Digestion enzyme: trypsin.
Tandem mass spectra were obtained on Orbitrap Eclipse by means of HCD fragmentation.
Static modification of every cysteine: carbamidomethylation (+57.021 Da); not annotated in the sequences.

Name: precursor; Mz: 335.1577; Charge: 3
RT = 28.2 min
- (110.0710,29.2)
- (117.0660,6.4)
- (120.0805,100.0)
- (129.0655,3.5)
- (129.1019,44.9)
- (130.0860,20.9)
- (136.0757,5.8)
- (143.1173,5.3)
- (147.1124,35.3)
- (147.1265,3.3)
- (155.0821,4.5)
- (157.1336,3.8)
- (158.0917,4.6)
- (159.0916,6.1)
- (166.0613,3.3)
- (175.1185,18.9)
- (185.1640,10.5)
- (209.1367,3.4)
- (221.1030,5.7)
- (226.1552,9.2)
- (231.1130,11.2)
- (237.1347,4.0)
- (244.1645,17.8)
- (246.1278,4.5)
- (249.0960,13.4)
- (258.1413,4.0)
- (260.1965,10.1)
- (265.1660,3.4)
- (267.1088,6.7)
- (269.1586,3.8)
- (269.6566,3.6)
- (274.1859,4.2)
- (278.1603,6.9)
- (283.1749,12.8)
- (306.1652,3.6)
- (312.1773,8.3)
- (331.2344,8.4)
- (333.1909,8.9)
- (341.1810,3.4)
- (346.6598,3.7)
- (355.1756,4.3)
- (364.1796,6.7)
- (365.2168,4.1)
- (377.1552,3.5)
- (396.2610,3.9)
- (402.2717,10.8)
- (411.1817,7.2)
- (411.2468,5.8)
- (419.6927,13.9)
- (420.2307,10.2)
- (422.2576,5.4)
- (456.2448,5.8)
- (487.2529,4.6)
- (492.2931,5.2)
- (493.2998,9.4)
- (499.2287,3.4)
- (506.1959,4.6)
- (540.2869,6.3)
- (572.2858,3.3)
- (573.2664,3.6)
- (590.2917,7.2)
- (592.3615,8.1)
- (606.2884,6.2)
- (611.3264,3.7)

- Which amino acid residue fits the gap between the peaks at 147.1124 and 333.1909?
  The difference is 186.0785, which corresponds to tryptophan (W), residue mass 186.0793.

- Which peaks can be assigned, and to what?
  147.1124,y1
333.1909,y2
590.2917,y4
364.1796,y5 2+
129.1019,y1-H2O
130.0860,y1-NH3
572.2858,y4-H2O
573.2664,y4-NH3
355.1756,y5-H2O 2+
419.6927,y6-H2O 2+
110.0710,imm(H)
120.0805,imm(F)
159.0916,imm(W)

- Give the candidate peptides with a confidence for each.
  FEHQEWK 99%